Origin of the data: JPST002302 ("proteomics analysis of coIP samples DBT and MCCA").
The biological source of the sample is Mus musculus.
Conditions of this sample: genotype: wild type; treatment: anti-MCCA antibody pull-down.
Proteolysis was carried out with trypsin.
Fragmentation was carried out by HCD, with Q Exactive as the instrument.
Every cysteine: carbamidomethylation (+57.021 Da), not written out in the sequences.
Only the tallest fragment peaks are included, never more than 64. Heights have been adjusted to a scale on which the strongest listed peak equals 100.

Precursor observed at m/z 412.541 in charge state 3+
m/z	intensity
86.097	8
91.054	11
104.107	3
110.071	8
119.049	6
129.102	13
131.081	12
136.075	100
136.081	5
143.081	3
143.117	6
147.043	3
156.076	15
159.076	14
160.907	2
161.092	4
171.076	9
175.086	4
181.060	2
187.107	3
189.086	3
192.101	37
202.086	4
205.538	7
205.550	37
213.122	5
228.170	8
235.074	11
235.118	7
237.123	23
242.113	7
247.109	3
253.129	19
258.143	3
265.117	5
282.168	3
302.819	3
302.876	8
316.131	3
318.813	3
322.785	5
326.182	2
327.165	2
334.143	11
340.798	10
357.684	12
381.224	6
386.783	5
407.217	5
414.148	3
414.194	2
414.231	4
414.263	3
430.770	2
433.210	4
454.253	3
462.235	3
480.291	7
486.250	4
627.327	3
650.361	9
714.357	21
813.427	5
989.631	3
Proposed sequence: YTSAVSM(+15.99)VKPH (prob. 99%)
Modifications: oxidation on M7
Calculated monoisotopic mass: 1234.6016 Da
Matched intensity: 60%
Backbone bonds with an ion: 8 of 10
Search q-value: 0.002
Protein: Coenzyme Q-binding protein COQ10 homolog B, mitochondrial (Coq10a, E9Q3H6)
Position in protein: 157-167
Taxon: Mus musculus
Neutral mass: 1234.601 Da
Residues the ladder does not order: Y1-T2, S3-A4
Fragment annotation: 156.076: y1 | 253.129: y2 | 381.224: y3 | 480.291: y4 | 627.327: y5 | 714.357: y6 | 357.684: y6^2 | 813.427: y7 | 407.217: y7^2 | 486.250: y9^2 | 265.117: b2 | 235.118: y2-18 | 650.361: y6-64 | 454.253: y9-64^2 | 247.109: b2-18 | 334.143: b3-18 | 237.123: a2 | 131.081: SA-28 internal | 159.076: SA internal | 161.092: TS-28 internal | 171.076: TS-18 internal | 187.107: VS internal | 189.086: TS internal | 228.170: VK internal | 235.074: SM(+15.99) internal | 258.143: SAV internal | 433.210: VSM(+15.99)V internal | 462.235: SM(+15.99)VK internal | 110.071: immonium H | 136.075: immonium Y